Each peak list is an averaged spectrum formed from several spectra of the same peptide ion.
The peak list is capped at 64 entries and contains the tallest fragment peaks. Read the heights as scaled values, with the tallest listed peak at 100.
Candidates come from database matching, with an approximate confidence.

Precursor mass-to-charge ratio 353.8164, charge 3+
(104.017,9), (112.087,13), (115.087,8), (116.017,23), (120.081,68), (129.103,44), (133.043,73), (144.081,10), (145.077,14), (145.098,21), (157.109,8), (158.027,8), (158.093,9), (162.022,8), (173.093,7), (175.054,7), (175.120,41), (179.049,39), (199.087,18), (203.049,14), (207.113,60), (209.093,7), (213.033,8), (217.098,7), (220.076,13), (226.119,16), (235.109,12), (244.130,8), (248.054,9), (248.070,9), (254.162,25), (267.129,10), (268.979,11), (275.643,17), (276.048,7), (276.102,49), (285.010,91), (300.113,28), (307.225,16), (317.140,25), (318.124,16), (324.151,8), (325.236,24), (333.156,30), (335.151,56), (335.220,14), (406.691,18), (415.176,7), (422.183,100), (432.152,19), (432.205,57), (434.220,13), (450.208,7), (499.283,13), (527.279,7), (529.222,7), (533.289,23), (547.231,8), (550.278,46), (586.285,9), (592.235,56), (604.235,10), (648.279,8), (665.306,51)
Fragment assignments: 175.120: y1; 335.151: y2; 422.183: y3; 550.278: y4; 275.643: y4^2+; 665.306: y5; 333.156: y5^2+; 406.691: y6^2+; 450.208: y7^2+; 248.070: b2; 157.109: y1-18; 158.093: y1-17; 317.140: y2-18; 318.124: y2-17; 267.129: y4-17^2+; 648.279: y5-17; 324.151: y5-18^2+; 133.043: a1; 220.076: a2; 112.087: imm. R-17; 120.081: imm. F
Best match: C[Carbamidomethyl]SFDKSC[Carbamidomethyl]R 99%
Molecular formula: C41H66N14O15S2
Calculated monoisotopic mass: 1058.4274 Da
Explained intensity: 42%
Order not fixed by the main ion series: none

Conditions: Sample organism: Homo sapiens. Fragmentation: HCD.